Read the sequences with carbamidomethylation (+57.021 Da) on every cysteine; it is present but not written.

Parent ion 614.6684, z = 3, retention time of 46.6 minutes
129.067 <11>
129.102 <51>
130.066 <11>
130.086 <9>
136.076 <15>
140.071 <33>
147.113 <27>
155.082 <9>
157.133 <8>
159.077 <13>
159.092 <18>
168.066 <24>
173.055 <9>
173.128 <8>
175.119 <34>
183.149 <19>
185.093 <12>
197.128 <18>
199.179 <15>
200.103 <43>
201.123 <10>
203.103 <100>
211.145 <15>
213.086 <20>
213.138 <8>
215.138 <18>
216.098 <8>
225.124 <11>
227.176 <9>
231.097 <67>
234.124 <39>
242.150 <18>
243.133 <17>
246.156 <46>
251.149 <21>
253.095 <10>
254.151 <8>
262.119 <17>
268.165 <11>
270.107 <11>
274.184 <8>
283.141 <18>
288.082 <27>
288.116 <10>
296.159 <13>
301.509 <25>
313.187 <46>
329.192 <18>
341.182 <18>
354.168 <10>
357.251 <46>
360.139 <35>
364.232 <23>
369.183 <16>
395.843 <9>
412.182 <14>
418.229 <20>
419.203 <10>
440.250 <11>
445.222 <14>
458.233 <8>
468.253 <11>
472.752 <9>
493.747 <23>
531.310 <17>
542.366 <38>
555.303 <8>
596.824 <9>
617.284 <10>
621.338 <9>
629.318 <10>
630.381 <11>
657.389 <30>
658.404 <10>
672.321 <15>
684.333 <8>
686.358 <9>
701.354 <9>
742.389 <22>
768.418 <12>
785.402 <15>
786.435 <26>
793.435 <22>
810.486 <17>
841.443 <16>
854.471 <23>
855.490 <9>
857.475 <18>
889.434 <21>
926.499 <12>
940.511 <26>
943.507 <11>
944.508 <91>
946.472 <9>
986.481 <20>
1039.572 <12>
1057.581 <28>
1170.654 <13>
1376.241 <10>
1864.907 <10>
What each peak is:
- 147.11: y1 +K
- 357.25: y3 +PI
- 542.37: y5 +GK
- 657.39: y6 +N[+0.9840]
- 786.44: y7 +E
- 857.48: y8 +A
- 944.51: y9 +S
- 472.75: y9^2
- 1057.58: y10 +I
- 1170.65: y11 +L
- 231.10: b2 +TE
- 360.14: b3 +E
- 672.32: b6 +LAQ
- 785.40: b7 +L
- 129.10: y1-H2O
- 130.09: y1-NH3
- 768.42: y7-H2O
- 926.50: y9-H2O
- 1039.57: y10-H2O
- 213.09: b2-H2O
- 203.10: a2
- 270.11: int. SAE-H2O
- 288.12: int. SAE
- 313.19: int. LAQ
Peptide matches:
1. TEELAQLISAEN[+0.9840]GKPIK (moderate, 65%)
2. TEEIAQLISAEN[+0.9840]GKPIK (very weak, 35%)
These differ only by I and L, which have the same mass.

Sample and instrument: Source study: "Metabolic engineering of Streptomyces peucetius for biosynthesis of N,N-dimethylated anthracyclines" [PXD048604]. Sampled organism(s): Streptomyces peucetius subsp. caesius. Protein cleavage by trypsin. MS/MS on Q Exactive HF, fragmentation by HCD.